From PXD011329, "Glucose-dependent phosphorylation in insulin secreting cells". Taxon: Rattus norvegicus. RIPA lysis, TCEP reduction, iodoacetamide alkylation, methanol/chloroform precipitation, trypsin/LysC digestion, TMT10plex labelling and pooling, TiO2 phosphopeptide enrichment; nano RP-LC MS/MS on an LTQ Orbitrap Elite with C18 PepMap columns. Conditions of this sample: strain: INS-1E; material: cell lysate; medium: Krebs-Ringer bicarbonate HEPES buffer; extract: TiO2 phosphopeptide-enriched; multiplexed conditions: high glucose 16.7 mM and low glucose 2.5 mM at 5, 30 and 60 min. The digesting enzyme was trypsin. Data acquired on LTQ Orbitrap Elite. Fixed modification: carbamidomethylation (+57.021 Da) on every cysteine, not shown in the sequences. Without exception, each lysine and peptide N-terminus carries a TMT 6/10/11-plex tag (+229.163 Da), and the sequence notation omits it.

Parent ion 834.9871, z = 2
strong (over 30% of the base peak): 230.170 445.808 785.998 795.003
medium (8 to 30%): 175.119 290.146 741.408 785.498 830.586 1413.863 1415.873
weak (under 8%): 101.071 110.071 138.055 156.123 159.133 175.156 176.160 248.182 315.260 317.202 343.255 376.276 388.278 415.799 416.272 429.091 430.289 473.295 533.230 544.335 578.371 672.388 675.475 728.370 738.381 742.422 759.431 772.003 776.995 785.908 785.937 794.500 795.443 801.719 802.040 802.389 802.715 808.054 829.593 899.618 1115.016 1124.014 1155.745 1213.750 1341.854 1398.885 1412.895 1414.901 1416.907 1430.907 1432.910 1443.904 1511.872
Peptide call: SVGAQS[Phospho]PKK [confident]
Modified residues: phosphorylation on S6
Theoretical neutral mass: 1667.9580 Da
Error: +1.0 ppm
Share of listed intensity explained: 43%
Bonds covered: 7 of 8
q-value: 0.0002
Order not shown by the fragments: P7-K8
Fragment matches:
immonium Q	101.071
intact tag	230.170
b1	317.202
y1	376.276
a2	388.278
b2	416.272
b3	473.295
b4	544.335
y7-H3PO4 2+	578.371
b5	672.388
b6-H3PO4	741.408
prec-H3PO4 2+	785.998
y3	830.586
y4-H3PO4	899.618